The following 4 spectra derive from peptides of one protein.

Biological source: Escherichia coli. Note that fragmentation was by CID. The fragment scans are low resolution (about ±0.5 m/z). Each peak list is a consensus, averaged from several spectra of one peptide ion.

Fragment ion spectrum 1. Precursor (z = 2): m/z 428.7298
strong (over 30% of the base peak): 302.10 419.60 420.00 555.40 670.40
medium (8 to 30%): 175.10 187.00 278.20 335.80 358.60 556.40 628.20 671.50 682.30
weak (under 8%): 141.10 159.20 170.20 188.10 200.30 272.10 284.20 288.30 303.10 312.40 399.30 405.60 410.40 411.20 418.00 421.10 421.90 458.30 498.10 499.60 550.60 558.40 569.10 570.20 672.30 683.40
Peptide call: GEDPVAIR
Match confidence: 99%
Interpreted peaks: a_2 (159.20), y_1 (175.10), b_2 (187.00), y_5++ (278.20), b_3-H2O (284.20), y_2 (288.30), b_3 (302.10), y_6++ (335.80), b_4 (399.30), precursor-H2O++ (420.00), y_4 (458.30), b_5 (498.10), y_5 (555.40), y_5 M+1 (556.40), b_6 (569.10), b_6 M+1 (570.20), y_6 (670.40), y_6 M+1 (671.50), b_7 (682.30), b_7 M+1 (683.40)

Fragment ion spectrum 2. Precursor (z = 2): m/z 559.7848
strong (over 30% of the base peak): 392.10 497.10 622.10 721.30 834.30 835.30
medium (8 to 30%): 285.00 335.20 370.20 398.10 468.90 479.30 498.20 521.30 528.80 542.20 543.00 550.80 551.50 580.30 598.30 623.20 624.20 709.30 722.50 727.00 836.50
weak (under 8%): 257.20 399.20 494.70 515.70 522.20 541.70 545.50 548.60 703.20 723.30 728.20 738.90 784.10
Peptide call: GAGVLVTEGC[+57.0215]R
Match confidence: 99%
Interpreted peaks: a_4 (257.20), b_4 (285.00), y_2 (335.20), y_3 (392.10), b_5 (398.10), b_5 M+1 (399.20), b_6-H2O (479.30), b_6 (497.10), b_6 M+1 (498.20), y_4 (521.30), y_4 M+1 (522.20), precursor-H2O++ (550.80), precursor-NH3++ (551.50), b_7-H2O (580.30), b_7 (598.30), y_5 (622.10), y_5 M+1 (623.20), y_6-H2O (703.20), b_8-H2O (709.30), y_6 (721.30), y_7 (834.30), y_7 M+1 (835.30)

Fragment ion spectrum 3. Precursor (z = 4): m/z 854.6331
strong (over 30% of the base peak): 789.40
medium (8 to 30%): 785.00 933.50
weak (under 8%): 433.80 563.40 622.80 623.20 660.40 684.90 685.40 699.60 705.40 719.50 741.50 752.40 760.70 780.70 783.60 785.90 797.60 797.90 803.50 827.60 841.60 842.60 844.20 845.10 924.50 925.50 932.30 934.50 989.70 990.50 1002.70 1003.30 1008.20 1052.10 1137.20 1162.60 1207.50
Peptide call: FDFPDRDDENWLC[+57.0215]HSLYLPESESMTRR
Match confidence: 99%
Interpreted peaks: y_4 (563.40), y_13++ (785.00), y_15++ (933.50), b_18++ (1162.60)

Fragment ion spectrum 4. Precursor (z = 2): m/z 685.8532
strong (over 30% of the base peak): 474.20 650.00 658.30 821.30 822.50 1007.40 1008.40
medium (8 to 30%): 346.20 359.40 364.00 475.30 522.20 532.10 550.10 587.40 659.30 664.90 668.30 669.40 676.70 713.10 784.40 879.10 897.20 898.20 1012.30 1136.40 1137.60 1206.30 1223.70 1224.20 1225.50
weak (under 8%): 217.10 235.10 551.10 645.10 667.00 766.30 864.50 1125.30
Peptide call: FSEWYALDLVK
Match confidence: 99%
Interpreted peaks: b_2-H2O (217.10), b_2 (235.10), b_3-H2O (346.20), b_3 (364.00), y_4 (474.20), y_4 M+1 (475.30), a_4 (522.20), b_4-H2O (532.10), b_4 (550.10), b_4 M+1 (551.10), y_5 (587.40), y_6 (658.30), y_6 M+1 (659.30), precursor-H2O++ (676.70), b_5 (713.10), b_6-H2O (766.30), b_6 (784.40), y_7 (821.30), b_7 (897.20), b_7 M+1 (898.20), y_8 (1007.40), y_8 M+1 (1008.40), b_8 (1012.30), b_9 (1125.30), y_9 (1136.40), y_9 M+1 (1137.60), b_10-H2O or y_10-NH3 (1206.30), y_10 (1223.70)

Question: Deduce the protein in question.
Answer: Succinate dehydrogenase flavoprotein subunit (sdhA, P0AC41).

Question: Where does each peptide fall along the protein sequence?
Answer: FSEWYALDLVK (161-171), GAGVLVTEGCR (248-258), GEDPVAIR (453-460), FDFPDRDDENWLCHSLYLPESESMTRR (543-569).

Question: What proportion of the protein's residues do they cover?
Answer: Coverage = 57/588 residues = 10%.